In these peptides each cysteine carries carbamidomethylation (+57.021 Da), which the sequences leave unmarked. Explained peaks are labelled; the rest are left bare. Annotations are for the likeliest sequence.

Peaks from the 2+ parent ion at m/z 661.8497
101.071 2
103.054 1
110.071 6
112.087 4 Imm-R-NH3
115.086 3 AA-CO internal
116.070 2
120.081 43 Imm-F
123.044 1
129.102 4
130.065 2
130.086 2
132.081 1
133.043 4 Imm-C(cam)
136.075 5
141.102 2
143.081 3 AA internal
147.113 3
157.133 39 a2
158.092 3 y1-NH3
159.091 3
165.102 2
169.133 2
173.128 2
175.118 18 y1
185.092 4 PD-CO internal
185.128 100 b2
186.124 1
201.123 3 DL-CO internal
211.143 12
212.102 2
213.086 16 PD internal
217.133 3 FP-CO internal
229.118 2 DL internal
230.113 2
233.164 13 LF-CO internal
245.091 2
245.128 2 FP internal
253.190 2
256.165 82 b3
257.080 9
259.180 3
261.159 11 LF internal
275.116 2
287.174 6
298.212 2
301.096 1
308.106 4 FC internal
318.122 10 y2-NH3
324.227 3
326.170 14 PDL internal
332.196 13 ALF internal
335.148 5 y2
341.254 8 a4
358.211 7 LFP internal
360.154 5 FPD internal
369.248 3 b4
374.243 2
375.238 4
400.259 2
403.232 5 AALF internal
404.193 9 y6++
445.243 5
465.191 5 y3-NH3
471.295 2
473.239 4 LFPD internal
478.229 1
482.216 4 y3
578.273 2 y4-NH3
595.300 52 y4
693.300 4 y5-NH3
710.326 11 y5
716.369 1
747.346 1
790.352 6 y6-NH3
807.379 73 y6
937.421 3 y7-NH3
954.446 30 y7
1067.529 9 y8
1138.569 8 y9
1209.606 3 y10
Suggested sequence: LAALFPDLFCR
Assignment confidence: confident
Molecular formula: C62H95N15O15S | Calculated monoisotopic mass: 1321.6853 Da | Mass error: -0.3 ppm | Cleavages seen: 10 of 10 | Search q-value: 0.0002 | Species: Rattus norvegicus | Observed mass: 1321.685 Da | Order taken from the database: none

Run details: Sample origin: Rattus norvegicus. Recorded for this sample: method: nanoLC-MS/MS, data-dependent acquisition, label-free. Proteins were subjected to digestion with trypsin.